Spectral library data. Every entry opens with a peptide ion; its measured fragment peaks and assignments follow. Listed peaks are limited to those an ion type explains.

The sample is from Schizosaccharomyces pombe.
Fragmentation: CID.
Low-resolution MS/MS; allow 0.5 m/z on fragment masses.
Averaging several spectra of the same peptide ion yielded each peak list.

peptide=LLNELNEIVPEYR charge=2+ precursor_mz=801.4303
	338.2: 82 y2
	564.3: 999 y4
	583.3: 22 b5
	663.4: 208 y5
	664.4: 22 y5 13C
	776.5: 78 y6
	777.4: 23 y6 13C
	826.5: 18 b7
	905.4: 52 y7
	922.4: 98 b8-NH3
	939.5: 52 b8
	1001.5: 28 y8-H2O
	1019.5: 87 y8
	1021.5: 314 b9-NH3
	1022.5: 44 b9-NH3 13C
	1038.5: 418 b9
	1039.6: 54 b9 13C
	1132.5: 28 y9
Probability correct: 99%

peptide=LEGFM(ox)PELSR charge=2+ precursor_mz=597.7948
	215.2: 109 a2
	243.1: 177 b2
	262.2: 87 y2
	300.1: 60 b3
	374.8: 111 y6++
	375.4: 119 y3
	476.7: 100 y8++
	576.3: 189 b5-H2O
	588.6: 623 precursor-H2O++
	601.3: 158 y5
	748.4: 547 y6
	749.5: 104 y6 13C
	820.5: 34 b7
	895.4: 77 y7
	933.4: 53 b8
	952.3: 999 y8
	953.4: 422 y8 13C
Probability correct: 99%

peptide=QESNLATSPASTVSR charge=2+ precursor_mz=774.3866
	441.3: 33 b4-H2O
	549.3: 65 y5
	555.3: 388 b5-NH3
	556.2: 36 b5-NH3 13C
	572.3: 29 b5
	626.3: 166 b6-NH3
	643.4: 56 b6
	699.4: 119 y7-H2O
	717.5: 514 y7
	718.4: 154 y7 13C
	726.4: 32 b7-H2O
	727.3: 100 b7-NH3
	744.3: 56 b7
	765.3: 999 precursor-H2O++
	804.4: 461 y8
	805.5: 119 y8 13C
	813.4: 48 b8-H2O
	814.4: 71 b8-NH3
	831.4: 56 b8
	905.5: 543 y9
	906.5: 138 y9 13C
	976.5: 483 y10
	1089.5: 64 y11
	1090.6: 44 y11 13C
Probability correct: 99%

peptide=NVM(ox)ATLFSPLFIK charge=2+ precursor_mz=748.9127
	260.2: 58 y2
	361.2: 67 b3
	407.4: 70 y3
	432.2: 70 b4
	533.3: 117 b5 or y9++
	617.4: 317 y5
	618.4: 83 y5 13C
	628.3: 329 b6-H2O
	629.4: 136 b6-H2O 13C
	633.5: 147 y11-H2O++
	642.4: 173 y11++
	646.4: 298 b6
	647.4: 74 b6 13C
	691.9: 127 y12++
	704.4: 655 y6
	705.4: 140 y6 13C
	739.8: 392 precursor-H2O++
	775.4: 166 b7-H2O
	793.4: 260 b7
	794.5: 93 b7 13C
	851.5: 999 y7
	852.5: 229 y7 13C
	862.4: 92 b8-H2O
	880.4: 206 b8
	881.4: 82 b8 13C
	964.6: 239 y8
	965.7: 79 y8 13C
	1065.5: 190 y9
	1090.6: 88 b10
	1136.7: 141 y10
	1219.7: 69 b11-H2O
	1237.6: 112 b11
	1283.8: 128 y11
	1332.8: 55 b12-H2O
	1350.7: 166 b12
Probability correct: 99%

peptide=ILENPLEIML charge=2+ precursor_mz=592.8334
	245.3: 44 y2-H2O
	263.3: 121 y2
	376.1: 171 y3
	470.2: 76 b4
	505.3: 70 y4
	680.6: 138 b6
	715.5: 145 y6
	792.6: 49 b7-NH3
	809.5: 561 b7
	810.5: 55 b7 13C
	922.6: 999 b8
	1053.7: 384 b9
Probability correct: 99%